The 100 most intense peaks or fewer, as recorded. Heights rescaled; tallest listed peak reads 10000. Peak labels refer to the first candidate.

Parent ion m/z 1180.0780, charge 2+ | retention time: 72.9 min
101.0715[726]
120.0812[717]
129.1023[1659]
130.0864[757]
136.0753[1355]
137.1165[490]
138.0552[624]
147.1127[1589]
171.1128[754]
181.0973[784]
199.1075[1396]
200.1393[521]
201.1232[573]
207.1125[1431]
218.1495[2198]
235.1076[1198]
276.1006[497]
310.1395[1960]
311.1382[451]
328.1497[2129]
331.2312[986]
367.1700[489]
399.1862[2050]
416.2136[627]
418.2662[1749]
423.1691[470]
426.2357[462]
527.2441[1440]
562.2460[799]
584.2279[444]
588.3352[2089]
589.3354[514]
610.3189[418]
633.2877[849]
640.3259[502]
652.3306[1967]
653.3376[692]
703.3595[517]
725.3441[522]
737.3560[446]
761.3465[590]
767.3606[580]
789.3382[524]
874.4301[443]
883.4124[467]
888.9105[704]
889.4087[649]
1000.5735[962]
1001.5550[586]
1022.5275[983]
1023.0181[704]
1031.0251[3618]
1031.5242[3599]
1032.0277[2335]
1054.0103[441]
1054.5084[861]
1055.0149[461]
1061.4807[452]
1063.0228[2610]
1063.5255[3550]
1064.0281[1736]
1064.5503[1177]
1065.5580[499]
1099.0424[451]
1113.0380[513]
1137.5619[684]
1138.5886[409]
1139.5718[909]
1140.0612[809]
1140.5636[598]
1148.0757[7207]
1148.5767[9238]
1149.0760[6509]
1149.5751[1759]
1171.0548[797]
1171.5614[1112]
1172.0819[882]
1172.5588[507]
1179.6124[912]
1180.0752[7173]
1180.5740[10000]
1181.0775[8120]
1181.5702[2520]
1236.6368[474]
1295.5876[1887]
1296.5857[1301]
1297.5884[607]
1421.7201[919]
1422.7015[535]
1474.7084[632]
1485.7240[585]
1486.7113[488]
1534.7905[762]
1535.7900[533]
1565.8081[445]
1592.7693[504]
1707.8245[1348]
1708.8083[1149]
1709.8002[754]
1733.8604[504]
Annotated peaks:
* 147.11 = y1
* 218.15 = y2
* 331.23 = y3
* 418.27 = y4
* 652.33 = y6
* 767.36 = y7
* 1064.55 = y10
* 1485.72 = y14
* 1063.02 = y20++
* 235.11 = b2
* 562.25 = b5
* 633.29 = b6
* 761.35 = b7
* 874.43 = b8
* 1295.59 = b12
* 1592.77 = b15
* 1707.82 = b16
* 129.10 = y1-H2O
* 130.09 = y1-NH3
* 200.14 = y2-H2O
* 201.12 = y2-NH3
* 588.34 = y6-CH4SO
* 703.36 = y7-CH4SO
* 1236.64 = y12-CH4SO
* 1421.72 = y14-CH4SO
* 1031.03 = y20-CH4SO++
* 1054.01 = y20-H2O++
* 1054.51 = y20-NH3++
* 207.11 = a2
* 1148.08 = parent-CH4SO++
* 1171.05 = parent-H2O++
* 1180.08 = parent++
* 310.14 = int PTE-H2O
* 328.15 = int PTE
* 399.19 = int APTE
* 527.24 = int PTEAQ
* 640.33 = int PTEAQL
* 101.07 = imm Q
* 136.08 = imm Y
* 589.34 = y6-CH4SO isotope
* 653.34 = y6 isotope
* 1031.52 = y20-CH4SO++ isotope
* 1032.03 = y20-CH4SO++ 2nd isotope
* 1055.01 = y20-NH3++ isotope
* 1063.53 = y20++ isotope
* 1064.03 = y20++ 2nd isotope
* 1065.56 = y10 isotope
* 1148.58 = parent-CH4SO++ isotope
* 1149.08 = parent-CH4SO++ 2nd isotope
* 1149.58 = parent-CH4SO++ 3rd isotope
* 1171.56 = parent-H2O++ isotope
* 1180.57 = parent++ isotope
* 1181.08 = parent++ 2nd isotope
* 1181.57 = parent++ 3rd isotope
* 1296.59 = b12 isotope
* 1297.59 = b12 2nd isotope
First choice: YAPTEAQLNAVDALIDSM[+15.9949]SLAK with a sodium ion in place of a proton (+21.982 Da) (unlocalised)
Estimated confidence: probable, 90%
Protein: X-ray repair cross-complementing protein 5 (XRCC5, P13010)
Taxon: Homo sapiens

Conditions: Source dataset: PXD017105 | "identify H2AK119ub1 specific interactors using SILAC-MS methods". The sample was prepared from Homo sapiens. The sample: strain: HEK293T; material: nuclear extract pull-down; extract: mononucleosome pull-down, in-gel digest; bait: H2AK119ub1 mononucleosome and unmodified H2A mononucleosome mixed. Proteolysis: trypsin. Spectra from Q Exactive, fragmentation method HCD.